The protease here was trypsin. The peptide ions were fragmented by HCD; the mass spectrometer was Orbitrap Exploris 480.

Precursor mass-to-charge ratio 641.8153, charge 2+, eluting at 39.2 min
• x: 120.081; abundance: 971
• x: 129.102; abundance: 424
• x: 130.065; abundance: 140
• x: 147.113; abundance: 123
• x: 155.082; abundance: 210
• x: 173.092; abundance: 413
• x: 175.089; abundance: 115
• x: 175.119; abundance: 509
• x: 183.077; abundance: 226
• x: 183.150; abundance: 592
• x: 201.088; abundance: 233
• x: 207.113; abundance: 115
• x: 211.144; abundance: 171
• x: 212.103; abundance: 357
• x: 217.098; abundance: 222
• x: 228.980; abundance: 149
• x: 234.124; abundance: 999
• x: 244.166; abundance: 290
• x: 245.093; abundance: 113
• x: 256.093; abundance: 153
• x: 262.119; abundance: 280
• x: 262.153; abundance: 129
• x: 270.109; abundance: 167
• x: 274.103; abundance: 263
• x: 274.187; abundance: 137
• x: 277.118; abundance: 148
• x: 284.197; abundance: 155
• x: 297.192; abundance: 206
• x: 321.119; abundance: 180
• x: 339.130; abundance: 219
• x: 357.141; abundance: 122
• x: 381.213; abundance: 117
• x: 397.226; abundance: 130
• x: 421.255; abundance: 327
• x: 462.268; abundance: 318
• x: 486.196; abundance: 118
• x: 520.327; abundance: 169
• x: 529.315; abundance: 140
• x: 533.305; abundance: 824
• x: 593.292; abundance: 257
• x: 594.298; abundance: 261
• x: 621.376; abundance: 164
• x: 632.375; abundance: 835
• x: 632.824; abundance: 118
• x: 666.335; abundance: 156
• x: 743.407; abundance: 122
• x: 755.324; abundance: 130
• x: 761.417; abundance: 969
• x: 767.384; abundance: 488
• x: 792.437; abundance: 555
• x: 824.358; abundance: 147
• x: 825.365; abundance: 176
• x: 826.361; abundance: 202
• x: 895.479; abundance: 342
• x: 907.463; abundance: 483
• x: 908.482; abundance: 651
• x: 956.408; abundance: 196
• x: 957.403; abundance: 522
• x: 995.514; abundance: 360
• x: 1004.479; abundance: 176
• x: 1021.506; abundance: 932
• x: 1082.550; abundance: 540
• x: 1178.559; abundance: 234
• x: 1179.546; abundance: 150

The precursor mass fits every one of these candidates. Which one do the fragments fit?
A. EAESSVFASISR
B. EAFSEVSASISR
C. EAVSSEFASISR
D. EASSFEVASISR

D, which is EASSFEVASISR. Ion types: b and y; matched: 6 for A, 6 for B, 6 for C and 11 for D.

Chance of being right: 0.99
Peak identities:
120.081 → Imm-F
761.417 → y7
632.375 → y6
533.305 → y5
908.482 → y8
1082.550 → y10
175.119 → y1
173.092 → a2
995.514 → y9
462.268 → y4
201.088 → b2
183.077 → b2-H2O
270.109 → b3-H2O
262.153 → y2
743.407 → y7-H2O
357.141 → b4-H2O
381.213 → y7^2+